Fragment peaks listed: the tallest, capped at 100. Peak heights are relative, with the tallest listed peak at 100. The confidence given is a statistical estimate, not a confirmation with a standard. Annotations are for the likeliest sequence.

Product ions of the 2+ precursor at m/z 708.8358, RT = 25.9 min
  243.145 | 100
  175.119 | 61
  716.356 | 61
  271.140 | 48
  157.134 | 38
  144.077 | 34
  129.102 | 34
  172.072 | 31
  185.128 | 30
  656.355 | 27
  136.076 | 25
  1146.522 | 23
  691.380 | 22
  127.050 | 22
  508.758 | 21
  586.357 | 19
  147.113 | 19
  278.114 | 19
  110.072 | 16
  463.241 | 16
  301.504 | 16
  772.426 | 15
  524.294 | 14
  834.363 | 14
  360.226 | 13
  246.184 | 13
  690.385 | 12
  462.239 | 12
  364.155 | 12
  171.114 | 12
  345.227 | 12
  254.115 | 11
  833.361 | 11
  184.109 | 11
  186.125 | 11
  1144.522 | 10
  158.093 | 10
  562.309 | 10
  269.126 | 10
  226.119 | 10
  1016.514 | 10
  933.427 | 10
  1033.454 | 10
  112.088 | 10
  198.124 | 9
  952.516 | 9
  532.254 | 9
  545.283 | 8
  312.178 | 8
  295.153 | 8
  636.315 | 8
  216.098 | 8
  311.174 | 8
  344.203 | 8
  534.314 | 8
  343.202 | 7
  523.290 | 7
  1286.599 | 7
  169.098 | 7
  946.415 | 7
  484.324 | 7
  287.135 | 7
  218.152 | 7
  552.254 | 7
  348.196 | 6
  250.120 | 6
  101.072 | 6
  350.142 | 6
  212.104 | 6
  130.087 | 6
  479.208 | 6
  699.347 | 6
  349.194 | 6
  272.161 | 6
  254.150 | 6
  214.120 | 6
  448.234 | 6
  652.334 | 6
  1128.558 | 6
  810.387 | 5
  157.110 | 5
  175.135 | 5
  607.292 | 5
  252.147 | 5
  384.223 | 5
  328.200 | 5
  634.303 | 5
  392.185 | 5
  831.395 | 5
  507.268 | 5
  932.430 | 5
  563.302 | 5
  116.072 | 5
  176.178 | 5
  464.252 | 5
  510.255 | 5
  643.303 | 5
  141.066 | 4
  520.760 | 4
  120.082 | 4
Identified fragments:
* 243.145 = a2+
* 716.356 = y7+
* 271.140 = b2+
* 144.077 = a1+
* 129.102 = y1-H2O+
* 172.072 = b1+
* 1146.522 = y11+
* 147.113 = y1+
* 254.115 = b2-NH3+
* 269.126 = internal PGN
* 1033.454 = y10+
* 946.415 = y9+
* 218.152 = y2+
* 130.087 = y1-NH3+
* 448.234 = y4+
* 384.223 = b3+
* 831.395 = y8+
Peptide call: [Carbamidomethyl]-NVLSDDPGNTEAK - 0.85
PTMs: carbamidomethylation on the N-terminus; Error: +3.0 ppm; Bond coverage: 9 of 12; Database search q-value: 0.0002; From protein: Tetratricopeptide repeat protein (OGH68_25280, A0ABY6IBT1); Species: Streptomyces peucetius; Observed mass: 1415.657 Da; Stretches of unproven order: P7-N9, T10-E11

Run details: The analysed material came from Streptomyces peucetius subsp. caesius. The protease here was trypsin. Mass spectrometer: Q Exactive HF. Fragmentation method: HCD.